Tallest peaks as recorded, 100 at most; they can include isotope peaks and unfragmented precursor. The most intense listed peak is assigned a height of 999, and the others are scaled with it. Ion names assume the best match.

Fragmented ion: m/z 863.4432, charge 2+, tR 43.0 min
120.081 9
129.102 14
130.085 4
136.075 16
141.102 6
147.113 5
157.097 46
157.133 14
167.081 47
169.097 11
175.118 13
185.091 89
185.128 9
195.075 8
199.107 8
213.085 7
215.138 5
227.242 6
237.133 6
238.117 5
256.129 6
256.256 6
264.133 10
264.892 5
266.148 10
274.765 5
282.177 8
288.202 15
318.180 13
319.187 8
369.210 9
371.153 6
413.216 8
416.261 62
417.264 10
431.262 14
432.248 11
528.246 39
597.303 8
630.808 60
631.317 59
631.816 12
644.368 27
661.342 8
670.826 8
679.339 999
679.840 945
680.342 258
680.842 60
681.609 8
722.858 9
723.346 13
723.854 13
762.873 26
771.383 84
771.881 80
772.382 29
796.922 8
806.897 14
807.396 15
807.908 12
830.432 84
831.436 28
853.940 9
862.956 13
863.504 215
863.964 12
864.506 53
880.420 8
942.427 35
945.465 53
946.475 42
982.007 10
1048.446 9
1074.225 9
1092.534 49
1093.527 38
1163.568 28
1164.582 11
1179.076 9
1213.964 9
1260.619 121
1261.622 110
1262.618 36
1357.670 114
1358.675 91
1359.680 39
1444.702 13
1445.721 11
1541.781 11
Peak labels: 175.118 y1 +R; 416.261 y3 +LQ; 644.368 y5 +LD; 830.432 y7 +GE; 945.465 y8 +D; 1092.534 y9 +F; 1163.568 y10 +A; 1260.619 y11 +P; 630.808 y11²⁺; 1357.670 y12 +P; 679.339 y12²⁺; 1444.702 y13 +S; 722.858 y13²⁺; 771.383 y14²⁺ +P; 806.897 y15²⁺ +A; 185.128 b2 +LA; 282.177 b3 +P; 369.210 b4 +S; 670.826 y12-NH3²⁺; 762.873 y14-NH3²⁺; 157.133 a2; 141.102 AP-CO internal; 157.097 PS-CO internal; 167.081 PS-H2O internal; 169.097 AP internal; 185.091 PS internal; 238.117 APS-H2O internal; 256.129 APS internal; 266.148 PPA internal; 413.216 PPAF internal; 528.246 PPAFD internal; 597.303 PSPPAF internal; 120.081 immonium F; 417.264 y3 13C; 679.840 y12²⁺ 13C; 680.342 y12²⁺ 13C2; 680.842 y12²⁺ 13C3; 771.881 y14²⁺ 13C; 772.382 y14²⁺ 13C2; 807.396 y15²⁺ 13C; 831.436 y7 13C; 946.475 y8 13C; 1261.622 y11 13C; 1262.618 y11 13C2; 1358.675 y12 13C; 1359.680 y12 13C2
Peptide candidates:
  LAPSPPAFDGELDLQR (near certain)
Calculated monoisotopic mass: 1724.8733 Da; Mass error: -0.9 ppm; Matched intensity: 83%; Protein match: Zinc finger protein 219 (ZNF219, Q9P2Y4); Position in protein: 13-28; Taxon: Homo sapiens; Neutral mass: 1724.872 Da; Residues whose order the peaks leave open: G10-E11, L12-D13, L14-Q15

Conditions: Sample source (organism): Homo sapiens. Tandem mass spectra were obtained by HCD.